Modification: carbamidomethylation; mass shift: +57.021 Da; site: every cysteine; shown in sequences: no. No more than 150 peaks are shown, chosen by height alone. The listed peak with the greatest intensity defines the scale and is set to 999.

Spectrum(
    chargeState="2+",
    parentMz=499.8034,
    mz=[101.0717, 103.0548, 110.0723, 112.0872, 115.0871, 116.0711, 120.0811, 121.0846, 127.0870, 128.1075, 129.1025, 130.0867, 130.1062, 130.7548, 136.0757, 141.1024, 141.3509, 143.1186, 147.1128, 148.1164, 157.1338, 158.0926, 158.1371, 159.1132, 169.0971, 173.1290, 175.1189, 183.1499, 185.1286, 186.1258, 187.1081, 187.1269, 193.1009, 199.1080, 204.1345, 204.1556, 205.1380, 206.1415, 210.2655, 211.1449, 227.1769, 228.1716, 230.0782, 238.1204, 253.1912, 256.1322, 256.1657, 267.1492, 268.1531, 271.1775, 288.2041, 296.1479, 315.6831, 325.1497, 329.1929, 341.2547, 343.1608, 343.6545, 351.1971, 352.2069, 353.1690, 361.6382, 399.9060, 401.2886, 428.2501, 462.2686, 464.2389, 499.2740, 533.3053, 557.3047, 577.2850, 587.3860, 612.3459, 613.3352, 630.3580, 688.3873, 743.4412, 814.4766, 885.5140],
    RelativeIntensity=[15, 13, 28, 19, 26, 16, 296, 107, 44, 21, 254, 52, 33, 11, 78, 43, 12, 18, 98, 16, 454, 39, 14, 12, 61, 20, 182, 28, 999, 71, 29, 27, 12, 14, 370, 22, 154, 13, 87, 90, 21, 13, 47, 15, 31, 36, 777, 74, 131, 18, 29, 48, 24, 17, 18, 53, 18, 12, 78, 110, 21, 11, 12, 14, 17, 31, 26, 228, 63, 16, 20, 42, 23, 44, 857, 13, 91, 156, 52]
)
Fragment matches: 175.1189 y1 +R, 288.2041 y2 +L, 462.2686 y4 +SS, 533.3053 y5 +A, 630.3580 y6 +P, 315.6831 y6²⁺, 743.4412 y7 +L, 814.4766 y8 +A, 885.5140 y9 +A, 185.1286 b2 +LA, 256.1657 b3 +A, 158.0926 y1-NH3, 271.1775 y2-NH3, 612.3459 y6-H2O, 613.3352 y6-NH3, 157.1338 a2, 228.1716 a3, 141.1024 internal PA-CO, 169.0971 internal PA, 183.1499 internal LP-CO, 211.1449 internal LP, 343.1608 internal PASS, 112.0872 imm(R-NH3), 158.1371 a2 isotope
Peptide matches:
  LAALPASSLR (prob. 99%)
Explained intensity: 57%; Bond coverage: 8 of 9; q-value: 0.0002; Protein's organism: Cupriavidus necator

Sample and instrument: Species sampled: Cupriavidus necator H16. Conditions of this sample: strain: Re2058/pCB113 (derived from H16); material: promoter pull-down eluate from crude protein extract; medium: mineral salts medium with canola oil and urea; treatment: promoter DNA pull-down. Digestion protease: trypsin. Instrument: Q Exactive HF. Note that fragments of known charge are reported as if singly charged.